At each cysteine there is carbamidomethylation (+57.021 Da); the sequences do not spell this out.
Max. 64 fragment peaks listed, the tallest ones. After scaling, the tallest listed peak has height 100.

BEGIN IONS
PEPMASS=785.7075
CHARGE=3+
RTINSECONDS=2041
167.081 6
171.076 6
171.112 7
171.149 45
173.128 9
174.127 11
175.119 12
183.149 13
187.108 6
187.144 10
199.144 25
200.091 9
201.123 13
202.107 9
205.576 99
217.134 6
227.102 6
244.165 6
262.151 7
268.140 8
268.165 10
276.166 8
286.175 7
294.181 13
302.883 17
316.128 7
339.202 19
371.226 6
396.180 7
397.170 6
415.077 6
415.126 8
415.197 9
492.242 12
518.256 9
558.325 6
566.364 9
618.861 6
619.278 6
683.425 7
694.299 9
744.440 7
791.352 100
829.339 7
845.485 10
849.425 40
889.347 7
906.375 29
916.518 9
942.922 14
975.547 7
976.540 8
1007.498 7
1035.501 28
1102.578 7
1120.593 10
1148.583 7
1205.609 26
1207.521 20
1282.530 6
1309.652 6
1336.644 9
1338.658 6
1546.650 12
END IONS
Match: [Gln->pyro-Glu]-QRPGQGLEWIGMIDPSDSETR
Reliability: 0.99
Not ruled out: none in contention
Molecular formula: C100H155N29O35S
Precursor error: +1.9 ppm
Matched intensity: 40%
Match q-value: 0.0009
Peak labels: 175.119 -> y1 | 268.140 -> b2 | 276.166 -> y2 | 396.180 -> y7^2 | 492.242 -> y4 | 518.256 -> b9^2 | 694.299 -> y6 | 791.352 -> y7 | 849.425 -> b8 | 889.347 -> y8-NH3 | 906.375 -> y8 | 1007.498 -> a9 | 1035.501 -> b9 | 1120.593 -> a10 | 1148.583 -> b10 | 1205.609 -> b11 | 1207.521 -> y11 | 1336.644 -> b12

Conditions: Source organism: Mus musculus. Cleavage enzyme: trypsin. Fragment spectra were generated by HCD and measured on Q Exactive.